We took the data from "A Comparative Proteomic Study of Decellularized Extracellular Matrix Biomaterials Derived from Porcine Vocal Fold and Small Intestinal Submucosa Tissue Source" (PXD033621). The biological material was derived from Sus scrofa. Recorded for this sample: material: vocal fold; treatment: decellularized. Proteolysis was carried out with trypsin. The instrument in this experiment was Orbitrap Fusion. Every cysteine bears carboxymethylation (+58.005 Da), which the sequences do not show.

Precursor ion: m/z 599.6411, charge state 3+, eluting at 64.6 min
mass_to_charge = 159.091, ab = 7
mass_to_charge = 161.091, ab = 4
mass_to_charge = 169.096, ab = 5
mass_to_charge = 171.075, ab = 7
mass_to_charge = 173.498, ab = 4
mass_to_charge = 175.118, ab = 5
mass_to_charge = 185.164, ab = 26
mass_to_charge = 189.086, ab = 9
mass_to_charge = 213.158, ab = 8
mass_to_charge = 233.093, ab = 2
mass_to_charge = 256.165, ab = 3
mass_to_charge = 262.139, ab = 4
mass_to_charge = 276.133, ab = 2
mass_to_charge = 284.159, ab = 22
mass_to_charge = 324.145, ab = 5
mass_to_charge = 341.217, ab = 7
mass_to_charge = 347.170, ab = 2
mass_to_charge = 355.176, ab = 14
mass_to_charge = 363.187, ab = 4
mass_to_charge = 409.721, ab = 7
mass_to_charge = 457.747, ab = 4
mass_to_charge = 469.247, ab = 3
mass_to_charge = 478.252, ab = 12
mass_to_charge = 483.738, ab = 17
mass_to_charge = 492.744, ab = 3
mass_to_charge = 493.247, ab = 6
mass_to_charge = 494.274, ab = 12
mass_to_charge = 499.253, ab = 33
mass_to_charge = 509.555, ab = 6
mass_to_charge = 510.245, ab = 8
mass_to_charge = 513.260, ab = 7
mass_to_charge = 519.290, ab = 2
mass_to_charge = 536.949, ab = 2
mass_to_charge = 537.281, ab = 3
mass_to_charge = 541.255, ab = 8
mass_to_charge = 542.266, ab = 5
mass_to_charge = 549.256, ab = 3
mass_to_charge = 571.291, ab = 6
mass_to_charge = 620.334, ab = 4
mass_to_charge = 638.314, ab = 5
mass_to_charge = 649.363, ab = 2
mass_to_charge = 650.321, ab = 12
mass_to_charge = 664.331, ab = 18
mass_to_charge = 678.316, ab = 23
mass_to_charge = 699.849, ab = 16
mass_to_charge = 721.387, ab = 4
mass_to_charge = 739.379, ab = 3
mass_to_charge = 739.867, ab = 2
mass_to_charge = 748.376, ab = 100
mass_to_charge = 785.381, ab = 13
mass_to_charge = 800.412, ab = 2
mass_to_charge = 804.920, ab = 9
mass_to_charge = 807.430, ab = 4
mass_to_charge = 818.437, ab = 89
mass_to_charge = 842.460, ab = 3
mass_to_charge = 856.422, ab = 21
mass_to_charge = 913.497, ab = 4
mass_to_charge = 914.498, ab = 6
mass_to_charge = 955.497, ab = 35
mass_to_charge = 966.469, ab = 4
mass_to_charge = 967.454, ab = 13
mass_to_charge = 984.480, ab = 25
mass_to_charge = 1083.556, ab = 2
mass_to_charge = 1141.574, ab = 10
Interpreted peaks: 175.118 -> y1 +R | 519.290 -> y5 | 620.334 -> y6 +T | 721.387 -> y7 +T | 818.437 -> y8 +P | 409.721 -> y8++ | 955.497 -> y9 +H | 478.252 -> y9++ | 1141.574 -> y10 +W | 571.291 -> y10++ | 664.331 -> y11++ +W | 699.849 -> y12++ +A | 748.376 -> y13++ +P | 499.253 -> y13+++ | 804.920 -> y14++ +I | 536.949 -> y14+++ | 189.086 -> b2 +ST | 469.247 -> y9-H2O++ | 739.867 -> y13-NH3++ | 171.075 -> b2-H2O | 284.159 -> b3-H2O | 161.091 -> a2 | 169.096 -> int(PA) | 324.145 -> int(WH) | 355.176 -> int(PAW) | 541.255 -> int(PAWW) | 678.316 -> int(PAWWH) | 159.091 -> W immonium | 537.281 -> y14+++ M+1
Best match: STIPAWWHPTTTTAAR
P(correct): 0.99
Modified residues: none; Mass error: +0.5 ppm; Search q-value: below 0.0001; Order not fixed by the main ion series: S1-T2, T12-A15
Probably mixed in: LVQAFQFTDK, charge 2, m/z 598.82; its peaks: 213.158 -> b2 | 262.139 -> y2 | 341.217 -> b3 | 363.187 -> y3 | 638.314 -> y5 | 785.381 -> y6 | 856.422 -> y7 | 984.480 -> y8